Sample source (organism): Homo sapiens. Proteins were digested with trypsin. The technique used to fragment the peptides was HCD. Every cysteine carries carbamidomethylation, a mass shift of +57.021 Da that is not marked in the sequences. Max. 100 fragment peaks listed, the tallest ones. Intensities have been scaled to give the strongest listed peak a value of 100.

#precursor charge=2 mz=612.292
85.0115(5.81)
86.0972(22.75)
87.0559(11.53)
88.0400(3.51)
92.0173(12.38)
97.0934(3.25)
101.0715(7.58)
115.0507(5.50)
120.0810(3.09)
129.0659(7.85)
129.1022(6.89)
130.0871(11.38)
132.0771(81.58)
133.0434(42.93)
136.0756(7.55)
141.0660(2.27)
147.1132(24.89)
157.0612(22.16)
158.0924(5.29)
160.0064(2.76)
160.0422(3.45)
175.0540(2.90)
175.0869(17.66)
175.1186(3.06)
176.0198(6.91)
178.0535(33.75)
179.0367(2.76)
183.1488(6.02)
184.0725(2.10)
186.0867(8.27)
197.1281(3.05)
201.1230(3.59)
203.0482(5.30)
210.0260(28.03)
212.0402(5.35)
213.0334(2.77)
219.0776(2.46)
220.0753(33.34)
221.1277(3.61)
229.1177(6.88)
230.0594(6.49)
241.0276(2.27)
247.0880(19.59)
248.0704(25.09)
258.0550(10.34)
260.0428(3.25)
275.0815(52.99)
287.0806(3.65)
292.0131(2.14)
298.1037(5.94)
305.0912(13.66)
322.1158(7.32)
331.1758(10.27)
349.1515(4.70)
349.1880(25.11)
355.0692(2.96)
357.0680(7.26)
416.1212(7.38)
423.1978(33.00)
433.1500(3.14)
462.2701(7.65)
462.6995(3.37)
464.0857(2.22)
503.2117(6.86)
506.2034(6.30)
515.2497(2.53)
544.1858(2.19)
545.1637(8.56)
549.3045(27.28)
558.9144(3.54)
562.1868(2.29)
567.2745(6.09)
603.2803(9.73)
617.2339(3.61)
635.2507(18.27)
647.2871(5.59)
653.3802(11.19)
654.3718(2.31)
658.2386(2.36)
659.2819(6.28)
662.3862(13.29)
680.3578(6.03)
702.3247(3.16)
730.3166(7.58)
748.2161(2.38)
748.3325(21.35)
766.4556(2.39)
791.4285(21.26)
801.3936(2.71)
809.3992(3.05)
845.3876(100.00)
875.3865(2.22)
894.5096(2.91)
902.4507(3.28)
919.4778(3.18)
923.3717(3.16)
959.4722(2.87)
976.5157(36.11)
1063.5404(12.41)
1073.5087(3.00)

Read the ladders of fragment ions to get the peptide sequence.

Precursor: m/z 612.292; charge: 2+; neutral mass: 1222.569 Da.

y ions: C-terminus first, starting mass water plus a proton (19.018):
y1 147.1132: +128.0954 = K
y? 349.1880: +202.0748 = a gap that fits A + M, or D + S (order open)
y? 462.2701: +113.0821 = L/I
y? 549.3045: +87.0344 = S
y? 662.3862: +113.0817 = L/I
y? 791.4285: +129.0423 = E
y? 919.4778: +128.0493 = Q
y? 976.5157: +57.0379 = G
y? 1063.5404: +87.0247 = S
From: last y ion; to: whole peptide (MH+); difference: 160.04 = C(+57.02)

From a start of one proton (1.007), the b ions read from the N-terminal end:
b2 248.0704: +247.0631 = a gap that fits C(+57.02) + S (order open)
b3 305.0912: +57.0208 = G
b4 433.1500: +128.0588 = Q
b5 562.1868: +129.0368 = E
b? 875.3865: +313.1997 = a gap, not read here
Subtracting water and the last b ion from MH+: 330.18 = a gap, not read here

From these steps alone: CSGQELSL<gap 202.0748>K. Mass does not tell L from I, so L stands for either.

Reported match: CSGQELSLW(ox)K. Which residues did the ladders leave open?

202.0748 = W(ox) (calculated 202.074)
The peptide's calculated mass is 1222.565 Da.

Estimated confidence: 0.90
Annotation:
| m/z | ion |
|---|---|
| 86.10 | imm(L/I) |
| 101.07 | imm(Q) |
| 129.10 | y(1)-H2O |
| 130.09 | y(1)-NH3 |
| 133.04 | a(1) |
| 147.11 | y(1) |
| 220.08 | a(2) |
| 230.06 | b(2)-H2O |
| 248.07 | b(2) |
| 287.08 | b(3)-H2O |
| 305.09 | b(3) |
| 331.18 | y(2)-H2O |
| 349.19 | y(2) |
| 416.12 | b(4)-NH3 |
| 433.15 | b(4) |
| 462.27 | y(3) |
| 544.19 | b(5)-H2O |
| 545.16 | b(5)-NH3 |
| 549.30 | y(4) |
| 562.19 | b(5) |
| 603.28 | prec-H2O²⁺ |
| 658.24 | b(6)-NH3 |
| 662.39 | y(5) |
| 791.43 | y(6) |
| 875.39 | b(8) |
| 902.45 | y(7)-NH3 |
| 919.48 | y(7) |
| 959.47 | y(8)-NH3 |
| 976.52 | y(8) |
| 1063.54 | y(9) |